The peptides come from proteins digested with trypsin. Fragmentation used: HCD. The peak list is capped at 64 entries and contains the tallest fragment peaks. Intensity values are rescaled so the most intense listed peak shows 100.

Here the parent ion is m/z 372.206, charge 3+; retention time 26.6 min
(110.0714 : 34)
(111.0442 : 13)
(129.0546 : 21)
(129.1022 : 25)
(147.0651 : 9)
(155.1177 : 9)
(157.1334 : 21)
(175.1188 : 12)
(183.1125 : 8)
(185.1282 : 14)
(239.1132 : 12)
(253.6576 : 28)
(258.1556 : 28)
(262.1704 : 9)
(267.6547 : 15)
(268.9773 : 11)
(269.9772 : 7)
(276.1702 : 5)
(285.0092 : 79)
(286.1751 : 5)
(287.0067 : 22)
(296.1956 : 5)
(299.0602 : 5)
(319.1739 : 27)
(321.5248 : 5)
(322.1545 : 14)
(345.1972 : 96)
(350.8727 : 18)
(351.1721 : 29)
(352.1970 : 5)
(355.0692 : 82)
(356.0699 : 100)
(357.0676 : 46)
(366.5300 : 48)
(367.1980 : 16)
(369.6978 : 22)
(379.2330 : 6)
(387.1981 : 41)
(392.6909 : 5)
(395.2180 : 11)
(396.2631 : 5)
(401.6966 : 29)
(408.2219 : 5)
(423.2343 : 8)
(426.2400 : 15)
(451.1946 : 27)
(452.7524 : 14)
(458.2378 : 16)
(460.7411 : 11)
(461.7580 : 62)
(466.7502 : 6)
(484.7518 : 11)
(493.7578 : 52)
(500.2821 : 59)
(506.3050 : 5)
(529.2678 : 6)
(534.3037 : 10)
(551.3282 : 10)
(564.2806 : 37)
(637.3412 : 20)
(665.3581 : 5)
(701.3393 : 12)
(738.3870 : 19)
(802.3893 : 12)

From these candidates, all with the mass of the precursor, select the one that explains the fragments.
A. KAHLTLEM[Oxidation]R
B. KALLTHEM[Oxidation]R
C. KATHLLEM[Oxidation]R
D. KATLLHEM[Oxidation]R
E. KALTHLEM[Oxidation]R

Answer: E
Series b and y, matched ions: 8 for A, 7 for B, 8 for C, 7 for D and 12 for E.

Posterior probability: 99%
Explained peaks:
* 110.0714 = imm(H)
* 175.1188 = y1
* 183.1125 = b2-NH3
* 258.1556 = y2-CH4SO
* 267.6547 = b5-NH3++
* 276.1702 = b5++
* 286.1751 = internal-ALT
* 296.1956 = b3-NH3
* 319.1739 = y5-CH4SO++
* 322.1545 = y2
* 350.8727 = prec-CH4SO+++
* 351.1721 = y5++
* 352.1970 = internal-LTH
* 366.5300 = prec-NH3+++
* 369.6978 = y6-CH4SO++
* 387.1981 = y3-CH4SO
* 392.6909 = y6-H2O++
* 396.2631 = b4-H2O
* 401.6966 = y6++
* 423.2343 = internal-ALTH
* 426.2400 = y7-CH4SO++
* 451.1946 = y3
* 458.2378 = y7++
* 461.7580 = y8-CH4SO++
* 484.7518 = y8-H2O++
* 493.7578 = y8++
* 500.2821 = y4-CH4SO
* 534.3037 = b5-NH3
* 551.3282 = b5
* 564.2806 = y4
* 637.3412 = y5-CH4SO
* 701.3393 = y5
* 738.3870 = y6-CH4SO
* 802.3893 = y6